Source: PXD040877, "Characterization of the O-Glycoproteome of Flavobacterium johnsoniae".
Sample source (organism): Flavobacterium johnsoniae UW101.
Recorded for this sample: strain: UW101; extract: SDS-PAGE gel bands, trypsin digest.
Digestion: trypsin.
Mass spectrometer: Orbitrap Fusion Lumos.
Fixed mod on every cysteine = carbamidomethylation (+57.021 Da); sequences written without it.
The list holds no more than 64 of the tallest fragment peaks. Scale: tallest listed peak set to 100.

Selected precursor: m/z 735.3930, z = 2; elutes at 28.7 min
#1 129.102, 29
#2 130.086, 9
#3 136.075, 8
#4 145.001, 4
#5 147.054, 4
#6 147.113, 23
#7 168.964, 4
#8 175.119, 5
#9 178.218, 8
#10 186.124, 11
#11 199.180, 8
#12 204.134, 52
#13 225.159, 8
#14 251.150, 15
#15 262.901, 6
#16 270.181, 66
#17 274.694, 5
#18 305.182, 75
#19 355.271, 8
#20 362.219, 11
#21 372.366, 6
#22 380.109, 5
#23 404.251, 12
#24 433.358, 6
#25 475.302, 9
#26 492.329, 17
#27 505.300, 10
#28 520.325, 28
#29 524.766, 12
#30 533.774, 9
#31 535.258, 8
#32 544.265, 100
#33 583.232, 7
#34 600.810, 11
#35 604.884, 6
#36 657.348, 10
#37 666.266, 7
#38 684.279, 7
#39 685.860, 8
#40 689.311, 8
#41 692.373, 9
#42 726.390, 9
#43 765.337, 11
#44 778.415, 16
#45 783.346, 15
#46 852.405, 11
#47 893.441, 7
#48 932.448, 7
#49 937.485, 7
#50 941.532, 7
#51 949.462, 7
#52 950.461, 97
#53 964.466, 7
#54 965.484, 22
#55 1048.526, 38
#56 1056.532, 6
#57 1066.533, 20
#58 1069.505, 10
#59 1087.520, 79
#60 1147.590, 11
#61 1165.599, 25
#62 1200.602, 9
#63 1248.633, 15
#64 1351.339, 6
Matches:
* VGLIHGDCLTVTGK | very strong, 99%
Mods: only the fixed ones; Elemental formula: C63H108N18O20S; Theoretical neutral mass: 1468.7708 Da; Precursor mass error: +0.4 ppm; From protein: Dihydroxy-acid dehydratase (ilvD, A5FFY6); Residues: 334-347
Explained peaks: [(129.102, "a2"), (130.086, "y1-NH3"), (147.113, "y1"), (186.124, "y2-H2O"), (204.134, "y2"), (251.150, "int IH"), (270.181, "b3"), (305.182, "y3"), (404.251, "y4"), (492.329, "a5"), (505.300, "y5"), (520.325, "b5"), (524.766, "b10-H2O 2+"), (533.774, "b10 2+"), (535.258, "y10-H2O 2+"), (544.265, "y10 2+"), (600.810, "y11 2+"), (657.348, "y12 2+"), (685.860, "y13 2+"), (692.373, "b7"), (726.390, "precursor-H2O 2+"), (778.415, "y7"), (852.405, "b8"), (893.441, "y8"), (932.448, "y9-H2O"), (950.461, "y9"), (965.484, "b9"), (1048.526, "b10-H2O"), (1066.533, "b10"), (1069.505, "y10-H2O"), (1087.520, "y10"), (1147.590, "b11-H2O"), (1165.599, "b11"), (1200.602, "y11"), (1248.633, "b12-H2O")]